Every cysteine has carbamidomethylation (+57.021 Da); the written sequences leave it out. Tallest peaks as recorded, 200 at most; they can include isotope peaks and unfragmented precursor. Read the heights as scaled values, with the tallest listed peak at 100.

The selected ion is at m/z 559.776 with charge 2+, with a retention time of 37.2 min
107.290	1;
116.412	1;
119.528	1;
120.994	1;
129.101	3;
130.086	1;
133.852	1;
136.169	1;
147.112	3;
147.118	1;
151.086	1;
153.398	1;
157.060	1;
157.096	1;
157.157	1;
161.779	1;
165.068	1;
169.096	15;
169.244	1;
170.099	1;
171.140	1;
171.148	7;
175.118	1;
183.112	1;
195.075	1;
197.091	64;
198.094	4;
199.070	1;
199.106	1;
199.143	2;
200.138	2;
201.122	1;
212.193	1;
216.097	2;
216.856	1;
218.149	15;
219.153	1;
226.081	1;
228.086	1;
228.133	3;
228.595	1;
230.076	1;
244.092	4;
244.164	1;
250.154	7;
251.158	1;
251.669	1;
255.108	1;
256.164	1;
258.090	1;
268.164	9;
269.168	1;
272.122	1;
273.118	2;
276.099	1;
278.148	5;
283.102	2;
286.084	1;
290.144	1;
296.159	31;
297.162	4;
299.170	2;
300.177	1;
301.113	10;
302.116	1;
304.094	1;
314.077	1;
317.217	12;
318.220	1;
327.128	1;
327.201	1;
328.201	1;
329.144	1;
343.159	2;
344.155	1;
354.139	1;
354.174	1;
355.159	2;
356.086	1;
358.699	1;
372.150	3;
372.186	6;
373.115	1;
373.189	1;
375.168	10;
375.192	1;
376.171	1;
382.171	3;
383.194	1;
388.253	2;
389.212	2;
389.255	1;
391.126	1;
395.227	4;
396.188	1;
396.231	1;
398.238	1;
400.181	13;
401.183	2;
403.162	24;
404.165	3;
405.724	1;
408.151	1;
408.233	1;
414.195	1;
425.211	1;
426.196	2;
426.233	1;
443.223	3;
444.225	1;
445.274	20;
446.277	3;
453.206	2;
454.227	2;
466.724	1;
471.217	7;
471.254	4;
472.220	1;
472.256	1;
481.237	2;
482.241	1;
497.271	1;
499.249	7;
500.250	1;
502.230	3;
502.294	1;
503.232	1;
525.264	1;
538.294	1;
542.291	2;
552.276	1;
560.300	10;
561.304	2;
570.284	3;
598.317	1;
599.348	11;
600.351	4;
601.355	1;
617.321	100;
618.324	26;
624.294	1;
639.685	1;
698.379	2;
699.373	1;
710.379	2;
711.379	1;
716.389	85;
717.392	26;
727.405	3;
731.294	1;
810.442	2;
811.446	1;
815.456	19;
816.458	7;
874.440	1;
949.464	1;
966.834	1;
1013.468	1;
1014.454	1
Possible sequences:
1. [Acetyl]-NM[Oxidation]VVNEVQK (prob. 90%)
Modified residues: acetylation on the N-terminus and oxidation on M2 | Explained intensity: 49% | Protein: Integrin alpha-2 (Itga2, Q62469) | Location: 725-733 | Residues whose order the peaks leave open: N5-Q8
Interpreted peaks:
  129.101 y1-18
  130.086 y1-17
  147.112 y1
  157.060 b1
  171.148 int(VV-28)
  199.143 int(VV)
  200.138 int(VQ-28)
  216.097 int(NE-28)
  226.081 int(NE-18)
  228.133 int(VQ)
  244.092 int(NE)
  276.099 a2
  286.084 b2-18
  304.094 b2
  343.159 int(VNE)
  358.699 y6^2+
  375.168 a3
  376.171 a3 13C
  403.162 b3
  404.165 b3 13C
  408.233 y7^2+
  471.217 int(NEVQ)
  472.220 int(NEVQ) 13C
  502.230 b4
  503.232 b4 13C
  552.276 b5-64
  617.321 y5
  618.324 y5 13C
  698.379 y6-18
  716.389 y6
  717.392 y6 13C
  815.456 y7
  816.458 y7 13C

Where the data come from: Species sampled: Mus musculus. Protease used: trypsin. Acquired on Orbitrap Fusion Lumos with HCD.